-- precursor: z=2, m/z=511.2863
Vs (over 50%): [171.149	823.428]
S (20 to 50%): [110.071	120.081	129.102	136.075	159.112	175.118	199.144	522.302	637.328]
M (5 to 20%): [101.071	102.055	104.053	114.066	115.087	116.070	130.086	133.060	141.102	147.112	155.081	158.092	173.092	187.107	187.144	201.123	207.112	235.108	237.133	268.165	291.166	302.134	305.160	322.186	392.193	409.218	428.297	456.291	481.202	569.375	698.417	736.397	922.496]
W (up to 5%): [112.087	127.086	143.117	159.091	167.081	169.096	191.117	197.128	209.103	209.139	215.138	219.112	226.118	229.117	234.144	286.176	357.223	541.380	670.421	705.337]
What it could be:
- VVSVDISFR 0.99
Modified residues: none | Monoisotopic mass: 1020.5604 Da | Mass error: -2.3 ppm | Matched intensity: 63% | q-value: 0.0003 | Order not fixed by the main ion series: none
Fragment annotation: y1 (175.118), y2 (322.186), y3 (409.218), y4 (522.302), y5 (637.328), y6 (736.397), y7 (823.428), y8 (922.496), b2 (199.144), b3 (286.176), y1-NH3 (158.092), y2-NH3 (305.160), y3-NH3 (392.193), b3-H2O (268.165), a2 (171.149), int VS-CO (159.112), int VS-H2O (169.096), int VS (187.107), int IS (201.123), int SF-CO (207.112), int DI (229.117), int SF (235.108), int SVD (302.134), imm. R-NH3 (112.087), imm. F (120.081)

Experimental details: The sample was prepared from Rattus norvegicus. Sample details: method: nanoLC-MS/MS, data-dependent acquisition, label-free. Enzyme: trypsin.